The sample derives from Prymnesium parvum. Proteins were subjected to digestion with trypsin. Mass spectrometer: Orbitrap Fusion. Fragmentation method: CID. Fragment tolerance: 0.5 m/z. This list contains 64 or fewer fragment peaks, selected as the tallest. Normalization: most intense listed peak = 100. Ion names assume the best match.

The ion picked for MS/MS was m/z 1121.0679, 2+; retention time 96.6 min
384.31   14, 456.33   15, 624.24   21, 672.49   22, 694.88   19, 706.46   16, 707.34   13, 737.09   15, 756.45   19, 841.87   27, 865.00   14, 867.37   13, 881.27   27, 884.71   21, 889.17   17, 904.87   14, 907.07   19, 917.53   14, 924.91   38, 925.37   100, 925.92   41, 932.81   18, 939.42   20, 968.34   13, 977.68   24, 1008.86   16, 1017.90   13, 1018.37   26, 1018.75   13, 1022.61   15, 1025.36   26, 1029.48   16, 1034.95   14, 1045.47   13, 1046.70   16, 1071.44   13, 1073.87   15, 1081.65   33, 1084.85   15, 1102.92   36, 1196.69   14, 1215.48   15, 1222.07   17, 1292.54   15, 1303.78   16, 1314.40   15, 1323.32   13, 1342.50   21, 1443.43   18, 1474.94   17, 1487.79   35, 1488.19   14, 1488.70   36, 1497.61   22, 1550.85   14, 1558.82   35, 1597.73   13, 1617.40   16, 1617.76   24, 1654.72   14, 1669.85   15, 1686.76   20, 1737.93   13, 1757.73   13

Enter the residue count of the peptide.
A total of 21 residues.

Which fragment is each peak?
456.33 y(4), 1081.65 y(10), 1196.69 y(11), 1487.79 y(13), 1558.82 y(14), 1686.76 y(15), 917.53 b(9), 1045.47 b(10), 1488.70 b(14), 1617.76 b(15), 1669.85 y(15)-NH3

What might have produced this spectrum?
LDAALAQAYQDAEQEPAPVLK (prob. 99%)

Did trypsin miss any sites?
No missed cleavages.

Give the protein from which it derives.
GAE domain-containing protein (AB1Y20_019875, A0AB34JS33), residues 865 to 885.

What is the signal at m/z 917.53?
mz=917.53; ion=b(9); description=the first 9 residues (LDAALAQAY), charge 1+

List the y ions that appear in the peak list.
y4, y10, y11, y13, y14 and y15.